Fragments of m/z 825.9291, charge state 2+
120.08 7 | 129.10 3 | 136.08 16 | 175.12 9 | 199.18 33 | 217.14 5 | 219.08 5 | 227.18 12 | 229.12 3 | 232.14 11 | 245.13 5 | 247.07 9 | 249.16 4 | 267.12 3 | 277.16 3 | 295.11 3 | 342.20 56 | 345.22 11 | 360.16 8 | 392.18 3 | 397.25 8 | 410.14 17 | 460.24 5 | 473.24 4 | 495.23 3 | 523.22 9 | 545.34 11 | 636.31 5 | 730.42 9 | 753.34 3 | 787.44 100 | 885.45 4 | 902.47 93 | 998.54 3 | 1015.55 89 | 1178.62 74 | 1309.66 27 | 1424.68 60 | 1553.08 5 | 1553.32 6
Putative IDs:
- LIDMYLDGGQSILGR | confident
Modified residues: none | Chemical formula: C72H119N19O23S | Monoisotopic mass: 1649.8447 Da | Error: -0.6 ppm | Matched intensity: 93% | Order not fixed by the main ion series: G9-Q10, S11-I12
Peak assignments: y1 (175.12) | y2 (232.14) | y3 (345.22) | y5 (545.34) | y7 (730.42) | y8 (787.44) | y9 (902.47) | y10 (1015.55) | y11 (1178.62) | y12 (1309.66) | y13 (1424.68) | b2 (227.18) | b3 (342.20) | b4 (473.24) | b5 (636.31) | y9-NH3 (885.45) | y10-NH3 (998.54) | a2 (199.18) | internal DM-CO (219.08) | internal ID (229.12) | internal DM (247.07) | internal YL-CO (249.16) | internal MY-CO (267.12) | internal YL (277.16) | internal MY (295.11) | internal IDM (360.16) | internal YLD (392.18) | internal DMY (410.14) | internal IDMY (523.22) | Imm-Y (136.08)

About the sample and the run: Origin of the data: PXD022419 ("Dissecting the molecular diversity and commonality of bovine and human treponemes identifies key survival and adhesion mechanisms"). Experimental condition: organism: Treponema phagedenis; material: cell pellet. The proteins underwent trypsin digestion. Run on Q Exactive.